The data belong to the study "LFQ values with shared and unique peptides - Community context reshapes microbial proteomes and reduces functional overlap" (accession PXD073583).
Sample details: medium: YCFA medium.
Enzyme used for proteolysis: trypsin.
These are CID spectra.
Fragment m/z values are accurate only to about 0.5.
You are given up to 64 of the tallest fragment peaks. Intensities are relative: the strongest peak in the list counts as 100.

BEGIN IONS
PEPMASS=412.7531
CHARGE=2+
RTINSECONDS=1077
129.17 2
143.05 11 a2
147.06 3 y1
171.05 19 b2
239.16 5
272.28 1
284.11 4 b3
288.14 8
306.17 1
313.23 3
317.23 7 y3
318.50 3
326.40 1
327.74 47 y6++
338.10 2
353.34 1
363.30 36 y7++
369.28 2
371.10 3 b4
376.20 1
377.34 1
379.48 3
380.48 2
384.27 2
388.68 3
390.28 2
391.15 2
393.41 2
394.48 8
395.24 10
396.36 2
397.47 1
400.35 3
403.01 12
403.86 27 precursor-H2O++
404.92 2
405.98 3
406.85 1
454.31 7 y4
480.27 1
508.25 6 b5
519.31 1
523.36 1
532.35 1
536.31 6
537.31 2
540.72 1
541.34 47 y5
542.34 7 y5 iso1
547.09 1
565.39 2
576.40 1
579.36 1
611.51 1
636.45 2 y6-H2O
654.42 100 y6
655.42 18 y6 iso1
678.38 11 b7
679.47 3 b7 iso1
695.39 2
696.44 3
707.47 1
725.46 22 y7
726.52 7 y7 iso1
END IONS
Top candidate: VAISHGLK
Assignment confidence: 0.99
Also possible: none found
Mods: none; Chemical formula: C37H65N11O10; Matched intensity: 77%; Bonds covered: 6 of 7; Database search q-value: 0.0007; Residues the ladder does not order: G6-L7